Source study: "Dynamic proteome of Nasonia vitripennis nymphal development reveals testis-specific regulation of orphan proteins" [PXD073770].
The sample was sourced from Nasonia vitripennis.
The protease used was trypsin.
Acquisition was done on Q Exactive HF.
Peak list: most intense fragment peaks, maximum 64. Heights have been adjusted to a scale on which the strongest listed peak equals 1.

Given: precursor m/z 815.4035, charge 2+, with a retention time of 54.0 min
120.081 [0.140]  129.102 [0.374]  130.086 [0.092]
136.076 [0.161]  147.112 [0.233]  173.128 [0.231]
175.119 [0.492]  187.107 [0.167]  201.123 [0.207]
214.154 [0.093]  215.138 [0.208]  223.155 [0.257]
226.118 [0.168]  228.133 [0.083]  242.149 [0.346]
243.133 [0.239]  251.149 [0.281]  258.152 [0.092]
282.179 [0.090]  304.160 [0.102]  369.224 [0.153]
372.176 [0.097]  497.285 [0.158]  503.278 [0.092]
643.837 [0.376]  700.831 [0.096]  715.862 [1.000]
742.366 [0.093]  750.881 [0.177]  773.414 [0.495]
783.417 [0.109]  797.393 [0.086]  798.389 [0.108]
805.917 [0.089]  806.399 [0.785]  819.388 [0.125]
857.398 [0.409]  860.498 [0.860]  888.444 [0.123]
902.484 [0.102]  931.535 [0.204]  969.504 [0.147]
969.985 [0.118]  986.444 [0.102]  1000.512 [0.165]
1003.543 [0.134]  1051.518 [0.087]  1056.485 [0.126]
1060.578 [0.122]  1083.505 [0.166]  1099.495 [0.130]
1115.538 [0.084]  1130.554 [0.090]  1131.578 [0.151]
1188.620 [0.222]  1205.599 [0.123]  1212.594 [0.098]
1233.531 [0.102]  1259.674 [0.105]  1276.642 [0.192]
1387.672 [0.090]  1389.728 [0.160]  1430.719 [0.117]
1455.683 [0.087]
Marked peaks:
m/z 175.119: y1 +R
m/z 304.160: y2 +E
m/z 773.414: y6
m/z 888.444: y7 +D
m/z 1130.554: y9 +LE
m/z 643.837: y10²⁺ +R
m/z 750.881: y12²⁺ +VD
m/z 742.366: b6
m/z 857.398: b7 +D
m/z 986.444: b8 +E
m/z 1212.594: b10 +LI
m/z 1455.683: b12 +NE
m/z 201.123: a2
m/z 806.399: precursor-H2O²⁺
Matches:
* EVDRLEDELINER [90%]
PTMs: none
Calculated mass: 1628.8006 Da
Mass error: -5.0 ppm
Intensity explained: 29%
Backbone bonds with an ion: 9 of 12
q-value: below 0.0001
Order not shown by the fragments: V2-D3, L5-E6